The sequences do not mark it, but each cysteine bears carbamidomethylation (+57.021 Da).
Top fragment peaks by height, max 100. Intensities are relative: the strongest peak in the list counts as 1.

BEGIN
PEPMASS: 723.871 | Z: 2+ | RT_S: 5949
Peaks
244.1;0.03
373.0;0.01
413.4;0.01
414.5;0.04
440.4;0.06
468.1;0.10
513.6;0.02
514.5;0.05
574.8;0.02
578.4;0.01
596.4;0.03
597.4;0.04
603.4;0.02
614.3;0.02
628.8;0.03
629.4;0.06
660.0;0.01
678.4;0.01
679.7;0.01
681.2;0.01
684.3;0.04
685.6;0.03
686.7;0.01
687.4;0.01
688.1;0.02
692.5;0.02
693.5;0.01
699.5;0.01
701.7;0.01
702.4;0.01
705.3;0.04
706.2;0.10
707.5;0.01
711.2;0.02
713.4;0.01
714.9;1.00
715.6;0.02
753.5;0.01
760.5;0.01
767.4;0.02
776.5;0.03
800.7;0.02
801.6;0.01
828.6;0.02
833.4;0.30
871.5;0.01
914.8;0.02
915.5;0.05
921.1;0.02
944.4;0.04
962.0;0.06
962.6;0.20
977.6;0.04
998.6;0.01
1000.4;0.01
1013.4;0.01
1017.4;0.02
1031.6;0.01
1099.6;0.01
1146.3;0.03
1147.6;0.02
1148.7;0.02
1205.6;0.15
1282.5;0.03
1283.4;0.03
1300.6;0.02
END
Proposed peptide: QIGWEGFDTFLK[Label:13C(6)] (99%)
Modified residues: a heavy SILAC label on K12; Formula: C63[13C]6H97N15O19; Monoisotopic mass: 1445.7286 Da; Cleavages seen: 6 of 11; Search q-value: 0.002; Protein: General negative regulator of transcription subunit 1 (CDC39, P25655); Position in protein: 489-500; Protein's organism: Saccharomyces cerevisiae; Observed mass: 1445.727 Da
Peak identities:
  468.1 b4-17
  514.5 y4
  596.4 b5-18
  597.4 b5-17
  629.4 y5
  714.9 precursor-18^2+
  776.5 y6
  833.4 y7
  915.5 b8-18
  944.4 y8-18
  962.6 y8
  1205.6 y10

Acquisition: organism=Saccharomyces cerevisiae. Sample details: material: mother cells; treatment: alpha-factor synchronization; time: one cell cycle after G1 release; fraction: fraction 4. The protease here was trypsin. Recorded on LTQ Orbitrap. Fragment tolerance: 0.5 m/z.